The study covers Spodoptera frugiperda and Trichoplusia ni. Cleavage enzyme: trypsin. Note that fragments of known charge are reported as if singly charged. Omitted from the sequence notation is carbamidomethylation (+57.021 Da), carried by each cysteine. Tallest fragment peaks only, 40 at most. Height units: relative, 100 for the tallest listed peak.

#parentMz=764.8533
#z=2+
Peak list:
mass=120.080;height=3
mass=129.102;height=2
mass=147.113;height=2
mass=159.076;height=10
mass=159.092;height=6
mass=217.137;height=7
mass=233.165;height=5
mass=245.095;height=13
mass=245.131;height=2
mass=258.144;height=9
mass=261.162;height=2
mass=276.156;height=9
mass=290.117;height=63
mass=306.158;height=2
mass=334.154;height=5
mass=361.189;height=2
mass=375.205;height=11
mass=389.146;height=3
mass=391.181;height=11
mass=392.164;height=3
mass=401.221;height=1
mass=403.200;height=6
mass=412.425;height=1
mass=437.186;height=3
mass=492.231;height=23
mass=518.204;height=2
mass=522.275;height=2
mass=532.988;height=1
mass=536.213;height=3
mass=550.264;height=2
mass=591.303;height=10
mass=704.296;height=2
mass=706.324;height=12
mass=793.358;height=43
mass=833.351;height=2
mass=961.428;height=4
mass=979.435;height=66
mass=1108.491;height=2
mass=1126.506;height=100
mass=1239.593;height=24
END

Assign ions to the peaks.
1126.506 [y9+]; 979.435 [y8+]; 290.117 [b3+]; 793.358 [y7+]; 1239.593 [y10+]; 492.231 [y4+]; 706.324 [y6+]; 391.181 [y3+]; 375.205 [a4+]; 591.303 [y5+]; 159.076 [b2+]; 258.144 [y2-H2O+]; 276.156 [y2+]; 217.137 [int(MI-CO)]; 403.200 [b4+]; 159.092 [immonium W]; 334.154 [int(FW)]; 233.165 [int(IF-CO)]; 961.428 [y8-H2O+]; 120.080 [immonium F]; 536.213 [int(FWSD)]; 389.146 [int(WSD)]; 147.113 [y1+]; 1108.491 [y9-H2O+]; 245.131 [int(MI)]; 522.275 [a5+]; 129.102 [y1-H2O+]; 550.264 [b5+]; 261.162 [int(IF)]; 306.158 [int(FW-CO)]

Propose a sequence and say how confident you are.
TGMIFWSDVTDEK (prob. 99%)

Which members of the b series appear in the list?
b2, b3, b4 and b5.